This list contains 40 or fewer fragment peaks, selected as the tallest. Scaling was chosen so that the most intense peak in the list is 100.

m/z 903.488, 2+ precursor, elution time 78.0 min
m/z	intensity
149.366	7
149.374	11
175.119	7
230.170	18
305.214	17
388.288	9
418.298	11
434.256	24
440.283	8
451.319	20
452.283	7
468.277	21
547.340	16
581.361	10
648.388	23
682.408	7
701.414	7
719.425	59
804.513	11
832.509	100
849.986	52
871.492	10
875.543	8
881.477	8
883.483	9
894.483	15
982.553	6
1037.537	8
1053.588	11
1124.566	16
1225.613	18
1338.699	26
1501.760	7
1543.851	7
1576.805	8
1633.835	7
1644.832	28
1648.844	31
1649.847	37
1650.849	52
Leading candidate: (tmtpro)-YLTSNVAYGSTGIR (confidence 99%)
PTMs: a TMTpro tag on the N-terminus
Formula: C74[13C]7H129N19[15N]2O25
Monoisotopic mass: 1804.9644 Da
Explained intensity: 24%
Bonds covered: 8 of 13
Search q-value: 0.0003
Precursor neutral mass: 1804.961 Da
Order not shown by the fragments: Y8-I13
What each peak is: 1338.70 is y13; 468.28 is b1; 1225.61 is y12; 305.21 is tag ion; 1124.57 is y11; 894.48 is prec-H2O 2+; 1053.59 is b7; 581.36 is b2; 883.48 is b5; 1037.54 is y10; 440.28 is a1; 175.12 is y1; 682.41 is b3; 982.55 is b6

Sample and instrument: Organism(s): Homo sapiens. Experimental condition: strain: GSC456; material: glioblastoma stem cells; health: glioblastoma; fraction: 04. Digest: trypsin. Instrument and fragmentation method: Orbitrap Fusion Lumos, HCD.